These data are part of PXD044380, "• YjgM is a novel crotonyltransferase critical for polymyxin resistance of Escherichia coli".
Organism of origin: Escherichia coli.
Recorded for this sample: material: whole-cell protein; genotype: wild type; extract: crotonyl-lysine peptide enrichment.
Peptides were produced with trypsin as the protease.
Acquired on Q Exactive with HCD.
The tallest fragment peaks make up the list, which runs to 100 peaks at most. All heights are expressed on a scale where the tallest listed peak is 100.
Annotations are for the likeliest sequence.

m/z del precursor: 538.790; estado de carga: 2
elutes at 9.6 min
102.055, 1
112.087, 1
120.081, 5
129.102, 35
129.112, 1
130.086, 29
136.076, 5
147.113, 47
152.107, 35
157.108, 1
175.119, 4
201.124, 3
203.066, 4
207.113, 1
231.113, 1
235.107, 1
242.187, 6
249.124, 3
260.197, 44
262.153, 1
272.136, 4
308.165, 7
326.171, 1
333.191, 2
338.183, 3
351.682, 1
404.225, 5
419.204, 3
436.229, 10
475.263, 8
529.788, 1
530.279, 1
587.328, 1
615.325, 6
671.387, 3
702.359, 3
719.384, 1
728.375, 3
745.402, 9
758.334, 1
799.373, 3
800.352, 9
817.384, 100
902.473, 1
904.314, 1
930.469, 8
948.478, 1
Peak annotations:
147.113 y1 +K
260.197 y2 +I
272.136 b2 +RD
419.204 b3 +F
615.325 b4 +K[Crotonyl]
308.165 b4(2+)
702.359 b5 +S
351.682 b5(2+)
817.384 b6 +D
930.469 b7 +I
129.102 y1-H2O
130.086 y1-NH3
242.187 y2-H2O
799.373 b6-H2O
800.352 b6-NH3
129.112 a1
587.328 a4
902.473 a7
529.788 prec-H2O(2+)
530.279 prec-NH3(2+)
203.066 internal SD
112.087 R-NH3 immonium
120.081 F immonium
Matches:
1) RDFK[Crotonyl]SDIK - secure
Modifications: crotonylation on K4; Formula: C48H77N13O15; Theoretical neutral mass: 1075.5662 Da; Cleavages seen: 6 of 7; Precursor neutral mass: 1075.565 Da; Order not fixed by the main ion series: R1-D2